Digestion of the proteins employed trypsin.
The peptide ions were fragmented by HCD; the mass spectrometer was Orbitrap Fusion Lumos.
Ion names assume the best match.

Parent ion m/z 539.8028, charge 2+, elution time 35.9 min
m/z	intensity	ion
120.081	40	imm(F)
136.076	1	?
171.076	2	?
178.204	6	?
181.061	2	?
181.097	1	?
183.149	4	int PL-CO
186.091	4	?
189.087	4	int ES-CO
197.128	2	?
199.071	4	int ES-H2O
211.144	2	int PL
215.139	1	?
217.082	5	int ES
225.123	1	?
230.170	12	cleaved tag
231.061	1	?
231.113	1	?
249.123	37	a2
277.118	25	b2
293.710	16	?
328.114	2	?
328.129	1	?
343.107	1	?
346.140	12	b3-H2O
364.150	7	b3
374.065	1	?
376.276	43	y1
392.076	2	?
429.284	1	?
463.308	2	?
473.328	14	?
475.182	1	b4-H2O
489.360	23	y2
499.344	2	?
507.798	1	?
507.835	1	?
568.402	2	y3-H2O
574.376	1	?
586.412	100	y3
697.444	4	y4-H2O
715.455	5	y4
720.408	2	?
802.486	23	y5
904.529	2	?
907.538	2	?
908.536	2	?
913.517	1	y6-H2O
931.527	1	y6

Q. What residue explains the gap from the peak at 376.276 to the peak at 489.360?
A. The observed gap, 113.084, agrees with the residue mass of leucine or isoleucine (L/I), 113.084.

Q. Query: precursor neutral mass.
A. 1077.591 Da, the result of (m/z minus 1.00728) times 2.

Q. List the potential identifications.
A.
1. FESEPLK(+229.16), probability 0.99

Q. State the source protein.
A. Pyridine nucleotide-disulfide oxidoreductase domain-containing protein 2 (Pyroxd2, Q3U4I7), residues 235 to 241.